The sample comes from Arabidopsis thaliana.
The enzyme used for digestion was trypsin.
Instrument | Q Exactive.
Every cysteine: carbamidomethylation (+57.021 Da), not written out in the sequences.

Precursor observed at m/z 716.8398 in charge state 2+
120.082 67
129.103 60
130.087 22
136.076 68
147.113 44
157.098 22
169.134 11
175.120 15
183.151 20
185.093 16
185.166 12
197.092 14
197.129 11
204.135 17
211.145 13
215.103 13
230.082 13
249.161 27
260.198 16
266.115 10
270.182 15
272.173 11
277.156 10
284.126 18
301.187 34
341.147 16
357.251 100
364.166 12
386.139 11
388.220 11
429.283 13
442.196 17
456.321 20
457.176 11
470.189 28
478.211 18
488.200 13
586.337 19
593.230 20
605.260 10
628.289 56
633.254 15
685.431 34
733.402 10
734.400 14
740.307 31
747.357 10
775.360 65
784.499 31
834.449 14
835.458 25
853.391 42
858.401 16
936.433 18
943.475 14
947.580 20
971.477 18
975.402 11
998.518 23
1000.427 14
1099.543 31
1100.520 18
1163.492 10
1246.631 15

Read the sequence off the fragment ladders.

Since the precursor at m/z 716.8398 has charge 2+, its neutral mass is 1431.665 Da.

The y-ion series, read from the C-terminus, with a start of 19.018 (water plus a proton):
y1 147.113: +128.095 = K
y2 204.135: +57.022 = G
y3 364.166: +160.031 = C(+57.02)
y4 478.211: +114.045 = N
y6 740.307: +262.096 = tentatively D + F, or M + M, order unknown
y7 853.391: +113.084 = L/I
y8 1000.427: +147.036 = M(+15.99)
y9 1163.492: +163.065 = Y
MH+ - last y ion: 269.18 = tentatively L/I + R, order unknown

Reading from the N-terminal end, the b series starts at a proton (1.007):
b? 157.098: +156.091 = tentatively R, or G + V, order unknown
b? 270.182: +113.084 = L/I

Together the steps give [gap 156.091]LYM[Oxidation]L[gap 262.096]NCGK, with each open stretch written as its mass. Each L may be isoleucine.

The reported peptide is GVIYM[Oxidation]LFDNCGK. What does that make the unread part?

156.091: GV, 156.090 by calculation
262.096: FD, 262.095 by calculation
Whole peptide: calculated 1431.653 Da, measured 1431.665.

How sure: 0.99
Peak labels: immonium Y (136.076), immonium F (120.082), a2 (129.103), y1 (147.113), y7 (853.391), y6 (740.307), y1-17 (130.087), b2 (157.098), y4 (478.211), y8-64 (936.433), y2 (204.135), b3 (270.182), y8 (1000.427), y3 (364.166), y9 (1163.492)